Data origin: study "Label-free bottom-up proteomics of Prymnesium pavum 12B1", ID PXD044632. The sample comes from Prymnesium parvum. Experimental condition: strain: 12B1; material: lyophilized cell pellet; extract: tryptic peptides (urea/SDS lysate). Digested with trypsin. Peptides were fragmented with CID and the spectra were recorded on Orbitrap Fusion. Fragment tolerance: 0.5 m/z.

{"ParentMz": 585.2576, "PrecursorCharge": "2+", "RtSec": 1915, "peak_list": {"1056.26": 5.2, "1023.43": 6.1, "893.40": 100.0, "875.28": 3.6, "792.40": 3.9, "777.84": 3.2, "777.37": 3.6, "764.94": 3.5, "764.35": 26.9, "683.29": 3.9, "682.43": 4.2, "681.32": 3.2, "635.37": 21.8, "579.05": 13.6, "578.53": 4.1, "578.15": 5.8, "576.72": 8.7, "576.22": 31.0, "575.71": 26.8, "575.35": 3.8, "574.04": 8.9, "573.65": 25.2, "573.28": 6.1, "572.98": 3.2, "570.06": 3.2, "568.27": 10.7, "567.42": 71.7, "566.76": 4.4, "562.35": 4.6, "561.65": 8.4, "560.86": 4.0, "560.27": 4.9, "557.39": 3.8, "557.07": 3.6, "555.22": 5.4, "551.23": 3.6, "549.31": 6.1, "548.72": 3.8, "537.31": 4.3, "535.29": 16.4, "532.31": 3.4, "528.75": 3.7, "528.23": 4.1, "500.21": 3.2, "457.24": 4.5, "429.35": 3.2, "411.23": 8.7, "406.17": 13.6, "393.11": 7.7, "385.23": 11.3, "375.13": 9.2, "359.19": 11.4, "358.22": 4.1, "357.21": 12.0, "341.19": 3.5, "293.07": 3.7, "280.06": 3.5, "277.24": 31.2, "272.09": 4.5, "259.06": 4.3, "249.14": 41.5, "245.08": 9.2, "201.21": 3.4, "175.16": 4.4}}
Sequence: LYEEGGQMDK, high
Theoretical neutral mass: 1168.5070 Da | Bond coverage: 6 of 9 | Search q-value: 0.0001 | Protein match: WD repeat-containing protein 19 (AB1Y20_000539, A0AB34K5M1) | Location: 882-891 | Stretches of unproven order: G5-Q7, M8-D9
What each peak is:
  245.08 y(2)-NH3
  249.14 a(2)
  277.24 b(2)
  375.13 y(3)-H2O
  393.11 y(3)
  406.17 b(3)
  528.75 y(9)++
  535.29 b(4)
  560.27 y(5)-H2O
  576.22 prec-H2O++
  635.37 y(6)
  764.35 y(7)
  777.37 b(7)
  893.40 y(8)
  1023.43 b(9)